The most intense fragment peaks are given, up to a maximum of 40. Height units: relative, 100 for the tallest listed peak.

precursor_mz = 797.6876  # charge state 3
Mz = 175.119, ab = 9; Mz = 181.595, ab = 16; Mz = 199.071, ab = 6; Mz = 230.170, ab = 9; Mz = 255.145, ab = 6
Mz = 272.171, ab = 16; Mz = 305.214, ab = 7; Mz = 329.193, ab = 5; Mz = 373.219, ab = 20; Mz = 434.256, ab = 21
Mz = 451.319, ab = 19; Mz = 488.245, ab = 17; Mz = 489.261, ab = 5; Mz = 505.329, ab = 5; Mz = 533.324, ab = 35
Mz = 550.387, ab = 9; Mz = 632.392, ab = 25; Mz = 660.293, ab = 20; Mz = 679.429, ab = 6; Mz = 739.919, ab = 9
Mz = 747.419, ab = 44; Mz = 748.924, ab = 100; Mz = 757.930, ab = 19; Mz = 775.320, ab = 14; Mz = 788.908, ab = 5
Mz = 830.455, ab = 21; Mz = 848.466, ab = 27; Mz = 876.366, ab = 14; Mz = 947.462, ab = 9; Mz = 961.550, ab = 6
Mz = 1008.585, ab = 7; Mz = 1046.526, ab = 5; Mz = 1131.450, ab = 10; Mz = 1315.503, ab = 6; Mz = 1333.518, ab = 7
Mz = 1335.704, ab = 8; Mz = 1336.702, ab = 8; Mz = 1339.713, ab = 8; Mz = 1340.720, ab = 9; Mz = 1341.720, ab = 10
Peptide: [TMTpro]-EVVDTLSNGS[Phospho]ETDGDDTPR (confidence 0.65); [TMTpro]-EVVDTLS[Phospho]NGSETDGDDTPR (confidence 0.30)
Source protein: Trafficking protein particle complex subunit 12 (Trappc12, Q8K2L8); Location: 119-137; Measured neutral mass: 2390.041 Da
Fragment matches, assuming the first:
Mz = 175.119, ab = 9, annotation = y1; Mz = 181.595, ab = 16, annotation = ?; Mz = 199.071, ab = 6, annotation = ?; Mz = 230.170, ab = 9, annotation = ?; Mz = 255.145, ab = 6, annotation = y2-NH3
Mz = 272.171, ab = 16, annotation = y2; Mz = 305.214, ab = 7, annotation = tag ion; Mz = 329.193, ab = 5, annotation = ?; Mz = 373.219, ab = 20, annotation = y3; Mz = 434.256, ab = 21, annotation = b1
Mz = 451.319, ab = 19, annotation = ?; Mz = 488.245, ab = 17, annotation = y4; Mz = 489.261, ab = 5, annotation = ?; Mz = 505.329, ab = 5, annotation = a2; Mz = 533.324, ab = 35, annotation = b2
Mz = 550.387, ab = 9, annotation = ?; Mz = 632.392, ab = 25, annotation = b3; Mz = 660.293, ab = 20, annotation = y6; Mz = 679.429, ab = 6, annotation = ?; Mz = 739.919, ab = 9, annotation = ?
Mz = 747.419, ab = 44, annotation = b4; Mz = 748.924, ab = 100, annotation = ?; Mz = 757.930, ab = 19, annotation = ?; Mz = 775.320, ab = 14, annotation = y7; Mz = 788.908, ab = 5, annotation = ?
Mz = 830.455, ab = 21, annotation = b5-H2O; Mz = 848.466, ab = 27, annotation = b5; Mz = 876.366, ab = 14, annotation = y8; Mz = 947.462, ab = 9, annotation = ?; Mz = 961.550, ab = 6, annotation = b6
Mz = 1008.585, ab = 7, annotation = ?; Mz = 1046.526, ab = 5, annotation = ?; Mz = 1131.450, ab = 10, annotation = y11-H3PO4; Mz = 1315.503, ab = 6, annotation = ?; Mz = 1333.518, ab = 7, annotation = ?
Mz = 1335.704, ab = 8, annotation = ?; Mz = 1336.702, ab = 8, annotation = ?; Mz = 1339.713, ab = 8, annotation = ?; Mz = 1340.720, ab = 9, annotation = ?; Mz = 1341.720, ab = 10, annotation = ?

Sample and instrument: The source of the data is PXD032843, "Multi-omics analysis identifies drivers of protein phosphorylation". The biological material was derived from Mus musculus. The protease here was trypsin. Dissociation method: HCD.